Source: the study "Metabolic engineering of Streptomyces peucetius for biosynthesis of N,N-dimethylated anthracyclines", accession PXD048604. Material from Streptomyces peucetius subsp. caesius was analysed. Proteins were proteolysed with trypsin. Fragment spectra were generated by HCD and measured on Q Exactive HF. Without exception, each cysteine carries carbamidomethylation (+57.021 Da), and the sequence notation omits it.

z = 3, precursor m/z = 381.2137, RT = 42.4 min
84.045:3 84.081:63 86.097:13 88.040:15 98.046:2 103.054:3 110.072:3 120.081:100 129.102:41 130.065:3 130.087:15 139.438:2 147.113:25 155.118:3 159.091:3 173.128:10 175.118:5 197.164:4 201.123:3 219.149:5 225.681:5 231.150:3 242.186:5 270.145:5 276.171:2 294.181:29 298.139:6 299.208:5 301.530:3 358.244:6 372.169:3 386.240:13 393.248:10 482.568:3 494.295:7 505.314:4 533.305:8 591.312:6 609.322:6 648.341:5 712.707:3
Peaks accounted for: 120.08 (Imm-F); 84.08 (Imm-K-NH3); 129.10 (y_1-H2O+); 294.18 (y_2+); 147.11 (y_1+); 130.09 (y_1-NH3+); 88.04 (Imm-D); 386.24 (b_4+); 86.10 (Imm-L/I); 393.25 (y_3+); 173.13 (LS-CO internal); 533.31 (b_5+); 494.30 (y_4+); 609.32 (y_5+); 358.24 (a_4+); 591.31 (y_5-H2O+); 648.34 (b_6+); 242.19 (b_2+); 505.31 (a_5+); 201.12 (LS internal); 276.17 (y_2-H2O+)
Candidates, best first: {"KLSGFDTVFK": "99%"}
Molecular formula: C54H84N12O15; Theoretical neutral mass: 1140.6179 Da; Error: +1.2 ppm; Share of listed intensity explained: 84%; Cleavages seen: 7 of 9; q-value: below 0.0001; Measured neutral mass: 1140.619 Da